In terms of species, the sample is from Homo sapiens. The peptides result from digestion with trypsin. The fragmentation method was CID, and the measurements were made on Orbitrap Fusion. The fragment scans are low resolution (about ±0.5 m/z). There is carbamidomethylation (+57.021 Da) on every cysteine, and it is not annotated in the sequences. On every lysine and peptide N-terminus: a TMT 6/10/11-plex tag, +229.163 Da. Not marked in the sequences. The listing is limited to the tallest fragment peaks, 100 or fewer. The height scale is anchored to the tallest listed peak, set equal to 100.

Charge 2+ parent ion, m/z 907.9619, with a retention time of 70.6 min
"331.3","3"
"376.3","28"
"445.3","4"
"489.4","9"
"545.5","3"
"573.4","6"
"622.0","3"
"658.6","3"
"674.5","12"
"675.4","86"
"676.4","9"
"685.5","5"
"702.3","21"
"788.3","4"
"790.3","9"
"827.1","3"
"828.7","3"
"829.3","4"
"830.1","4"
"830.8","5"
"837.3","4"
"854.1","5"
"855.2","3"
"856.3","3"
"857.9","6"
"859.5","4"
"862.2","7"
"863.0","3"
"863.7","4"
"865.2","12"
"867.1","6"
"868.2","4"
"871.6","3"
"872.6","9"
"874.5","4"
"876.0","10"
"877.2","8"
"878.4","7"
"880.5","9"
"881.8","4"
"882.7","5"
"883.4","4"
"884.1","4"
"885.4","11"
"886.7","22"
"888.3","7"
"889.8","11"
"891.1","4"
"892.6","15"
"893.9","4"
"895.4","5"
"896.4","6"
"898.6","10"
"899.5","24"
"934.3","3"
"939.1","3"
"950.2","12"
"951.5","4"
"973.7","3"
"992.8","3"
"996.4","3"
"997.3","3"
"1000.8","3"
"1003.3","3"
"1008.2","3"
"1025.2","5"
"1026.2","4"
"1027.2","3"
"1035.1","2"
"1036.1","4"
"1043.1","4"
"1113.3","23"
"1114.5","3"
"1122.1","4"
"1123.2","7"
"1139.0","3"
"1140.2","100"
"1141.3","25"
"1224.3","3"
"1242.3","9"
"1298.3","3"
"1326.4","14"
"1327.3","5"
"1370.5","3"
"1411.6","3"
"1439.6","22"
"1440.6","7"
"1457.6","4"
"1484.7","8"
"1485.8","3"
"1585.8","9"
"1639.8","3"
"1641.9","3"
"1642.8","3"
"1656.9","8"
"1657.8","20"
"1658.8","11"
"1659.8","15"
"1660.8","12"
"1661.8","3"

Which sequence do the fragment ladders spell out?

Since the precursor at m/z 907.9619 has charge 2+, its neutral mass is 1813.909 Da.

y ladder from the C-terminus, baseline water + proton = 19.018:
y1 376.3: +357.3 = K(+229.16)
y2 489.4: +113.1 = L/I
y3 675.4: +186.0 = W
y4 790.3: +114.9 = D
y5 950.2: +159.9 = C(+57.02)
y6 1113.3: +163.1 = Y
y7 1242.3: +129.0 = E
y8 1370.5: +128.2 = Q
y9 1484.7: +114.2 = N
Subtracting the last y ion from MH+: 330.2 = T with the terminal +229.16

b series read N-terminus first; origin at a proton (1.007):
b1 331.3: +330.3 = T with the terminal +229.16
b2 445.3: +114.0 = N
b3 573.4: +128.1 = Q
b4 702.3: +128.9 = E
b5 865.2: +162.9 = Y
b7 1140.2: +275.0 = a gap (could be C(+57.02) + D, or F + Q, or M(+15.99) + Q, in either order)
b8 1326.4: +186.2 = W
b9 1439.6: +113.2 = L/I
From the last b ion to the whole peptide (MH+ - H2O): 357.3 = K(+229.16)

The peptide TNQEYCDWIK is the match, with a theoretical mass of 1813.907 Da. The ladders do not distinguish L from I.

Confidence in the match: almost certain, 99%
Peak labels: 331.3: b1, 376.3: y1, 445.3: b2, 489.4: y2, 573.4: b3, 675.4: y3, 676.4: y3 isotope, 702.3: b4, 790.3: y4, 865.2: b5, 898.6: precursor-18^2, 950.2: y5, 1008.2: b6-17, 1113.3: y6, 1140.2: b7, 1141.3: b7 isotope, 1242.3: y7, 1326.4: b8, 1327.3: b8 isotope, 1370.5: y8, 1439.6: b9, 1440.6: b9 isotope, 1484.7: y9, 1485.8: y9 isotope